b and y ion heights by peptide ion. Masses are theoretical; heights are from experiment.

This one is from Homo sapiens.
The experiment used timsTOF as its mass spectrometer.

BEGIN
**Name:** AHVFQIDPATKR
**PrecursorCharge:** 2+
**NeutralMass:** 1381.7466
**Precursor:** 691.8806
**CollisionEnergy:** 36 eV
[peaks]
• 209.103 → 193 b2
• 303.214 → 293 y2
• 308.172 → 458 b3
• 455.240 → 274 b4
• 572.352 → 1000 y5
• 583.299 → 570 b5
• 687.378 → 187 y6
• 696.383 → 255 b6
• 800.462 → 171 y7
• 811.410 → 511 b7
• 928.521 → 137 y8
• 1075.589 → 396 y9
• 1174.658 → 174 y10
• 1208.642 → 168 b11
END

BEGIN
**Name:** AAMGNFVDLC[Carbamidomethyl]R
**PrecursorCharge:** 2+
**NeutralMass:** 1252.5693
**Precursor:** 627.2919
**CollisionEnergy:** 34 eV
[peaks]
• 331.143 → 930 b4
• 335.150 → 747 y2
• 445.186 → 366 b5
• 448.234 → 591 y3
• 563.261 → 922 y4
• 592.255 → 401 b6
• 662.329 → 986 y5
• 809.397 → 951 y6
• 923.440 → 1000 y7
• 980.462 → 514 y8
• 1111.502 → 373 y9
END

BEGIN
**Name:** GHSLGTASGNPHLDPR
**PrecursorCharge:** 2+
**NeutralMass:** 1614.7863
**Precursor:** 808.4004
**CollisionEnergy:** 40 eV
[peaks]
• 272.172 → 1000 y2
• 282.120 → 313 b3
• 395.204 → 424 b4
• 452.225 → 465 b5
• 624.310 → 449 b7
• 734.394 → 591 y6
• 848.437 → 283 y7
• 882.406 → 273 b10
• 992.491 → 379 y9
• 1063.528 → 369 y10
• 1164.576 → 157 y11
• 1221.597 → 222 y12
• 1344.629 → 252 b14
• 1421.713 → 399 y14
END

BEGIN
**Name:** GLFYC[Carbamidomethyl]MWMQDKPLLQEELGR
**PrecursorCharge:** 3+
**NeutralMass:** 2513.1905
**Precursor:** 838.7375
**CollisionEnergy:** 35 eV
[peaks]
• 318.181 → 1000 b3
• 345.224 → 360 y3
• 422.730 → 510 y7^2
• 474.267 → 336 y4
• 481.245 → 229 b4
• 527.798 → 294 y9^2
• 591.846 → 387 y10^2
• 603.310 → 116 y5
• 641.275 → 288 b5
• 649.359 → 401 y11^2
• 713.388 → 418 y12^2
• 731.368 → 315 y6
• 772.316 → 363 b6
• 778.909 → 250 y13^2
• 835.880 → 370 b13^2
• 844.452 → 271 y7
• 871.948 → 349 y14^2
• 937.469 → 661 y15^2
• 957.536 → 110 y8
• 958.395 → 363 b7
• 1017.484 → 747 y16^2
• 1054.589 → 343 y9
• 1089.435 → 212 b8
• 1099.016 → 788 y17^2
• 1172.550 → 585 y18^2
• 1217.494 → 106 b9
• 1332.521 → 123 b10
• 1460.616 → 106 b11
END

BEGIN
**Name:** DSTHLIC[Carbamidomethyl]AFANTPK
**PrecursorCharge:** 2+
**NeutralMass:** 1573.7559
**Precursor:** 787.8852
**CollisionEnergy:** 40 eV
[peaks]
• 244.166 → 438 y2
• 441.173 → 793 b4
• 459.256 → 256 y4
• 530.293 → 177 y5
• 554.257 → 1000 b5
• 667.341 → 335 b6
• 677.362 → 360 y6
• 748.399 → 177 y7
• 827.372 → 468 b7
• 898.409 → 256 b8
• 908.429 → 507 y8
• 1021.514 → 335 y9
• 1045.477 → 478 b9
• 1116.514 → 207 b10
• 1134.598 → 172 y10
• 1230.557 → 532 b11
• 1331.605 → 325 b12
END

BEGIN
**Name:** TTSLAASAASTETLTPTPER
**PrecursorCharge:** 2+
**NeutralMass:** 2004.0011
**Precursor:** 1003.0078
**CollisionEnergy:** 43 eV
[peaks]
• 290.135 → 339 b3
• 304.162 → 211 y2
• 401.214 → 321 y3
• 403.219 → 179 b4
• 474.256 → 748 b5
• 545.293 → 339 b6
• 599.315 → 830 y5
• 632.325 → 202 b7
• 700.362 → 1000 y6
• 703.362 → 174 b8
• 774.399 → 427 b9
• 813.446 → 468 y7
• 861.431 → 280 b10
• 914.494 → 307 y8
• 962.479 → 298 b11
• 1043.537 → 234 y9
• 1091.521 → 248 b12
• 1144.584 → 243 y10
• 1192.569 → 326 b13
• 1231.616 → 431 y11
• 1302.654 → 275 y12
• 1305.653 → 220 b14
• 1373.691 → 252 y13
• 1406.701 → 307 b15
• 1460.723 → 170 y14
• 1531.760 → 303 y15
• 1604.801 → 284 b17
END

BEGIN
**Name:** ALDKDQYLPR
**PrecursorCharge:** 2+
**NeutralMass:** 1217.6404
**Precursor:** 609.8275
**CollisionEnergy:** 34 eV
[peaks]
• 272.172 → 378 y2
• 300.155 → 237 b3
• 385.256 → 481 y3
• 428.250 → 278 b4
• 543.277 → 333 b5
• 548.319 → 604 y4
• 671.336 → 300 b6
• 676.378 → 1000 y5
• 791.405 → 759 y6
• 919.500 → 441 y7
• 947.483 → 396 b8
• 1034.526 → 511 y8
END

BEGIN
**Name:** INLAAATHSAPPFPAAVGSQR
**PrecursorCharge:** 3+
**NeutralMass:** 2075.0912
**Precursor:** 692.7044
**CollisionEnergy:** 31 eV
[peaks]
• 341.218 → 242 b3
• 390.210 → 202 y3
• 393.217 → 481 y8^2
• 412.255 → 444 b4
• 447.231 → 680 y4
• 466.751 → 414 y9^2
• 475.756 → 501 b10^2
• 483.293 → 259 b5
• 515.277 → 501 y10^2
• 524.283 → 266 b11^2
• 546.299 → 492 y5
• 563.804 → 1000 y11^2
• 572.809 → 252 b12^2
• 617.337 → 391 y6
• 646.343 → 293 b13^2
• 655.377 → 252 b7
• 688.374 → 316 y7
• 694.870 → 242 b14^2
• 711.368 → 259 y14^2
• 761.892 → 310 y15^2
• 785.426 → 845 y8
• 792.436 → 337 b8
• 832.929 → 552 y17^2
• 868.447 → 246 y18^2
• 879.468 → 178 b9
• 924.989 → 138 y19^2
• 932.495 → 178 y9
• 950.505 → 266 b10
• 951.497 → 448 b20^2
• 982.011 → 276 y20^2
• 1029.548 → 148 y10
• 1126.600 → 148 y11
• 1291.679 → 98 b13
END